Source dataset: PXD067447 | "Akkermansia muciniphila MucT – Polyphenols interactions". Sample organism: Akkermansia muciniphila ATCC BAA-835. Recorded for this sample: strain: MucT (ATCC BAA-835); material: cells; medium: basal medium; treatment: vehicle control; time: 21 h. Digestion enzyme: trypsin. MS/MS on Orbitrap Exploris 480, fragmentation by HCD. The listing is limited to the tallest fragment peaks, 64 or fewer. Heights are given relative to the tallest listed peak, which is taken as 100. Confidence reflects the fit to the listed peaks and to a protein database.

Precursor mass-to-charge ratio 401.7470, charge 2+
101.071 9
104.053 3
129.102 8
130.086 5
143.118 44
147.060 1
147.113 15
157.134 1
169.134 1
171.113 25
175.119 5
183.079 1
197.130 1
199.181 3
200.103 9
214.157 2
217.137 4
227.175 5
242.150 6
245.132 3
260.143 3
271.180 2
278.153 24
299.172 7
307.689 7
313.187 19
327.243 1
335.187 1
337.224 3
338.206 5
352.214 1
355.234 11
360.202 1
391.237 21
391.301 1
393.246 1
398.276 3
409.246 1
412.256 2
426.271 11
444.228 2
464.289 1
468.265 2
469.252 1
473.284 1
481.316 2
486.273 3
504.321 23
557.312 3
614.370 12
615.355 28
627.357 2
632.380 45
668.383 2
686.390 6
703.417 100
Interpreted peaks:
ion	m/z
immonium Q	101.071
immonium M	104.053
y1-18	129.102
y1-17	130.086
a2	143.118
y1	147.113
b2	171.113
internal-LL-28	199.181
internal-AQ	200.103
internal-QL-28	214.157
internal-LM-28	217.137
internal-LL	227.175
internal-QL	242.150
internal-LM	245.132
y2-18	260.143
a3	271.180
y2	278.153
b3	299.172
internal-AQL	313.187
y6^2+	352.214
internal-QLL	355.234
y3	391.237
b4	412.256
internal-AQLL	426.271
internal-QLLM	486.273
y4	504.321
y5-17	615.355
y5	632.380
y6-17	686.390
y6	703.417
ID: VAQLLMK
Chance of being right: 99%
Alternative assignments: nothing close
Modified residues: none | Elemental formula: C36H67N9O9S | Monoisotopic mass: 801.4782 Da | Explained intensity: 88% | Cleavages seen: 6 of 6 | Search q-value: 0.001 | Source protein: Twitching motility protein (Amuc_0166, B2ULW6) | Taxon: Akkermansia muciniphila | Measured neutral mass: 801.479 Da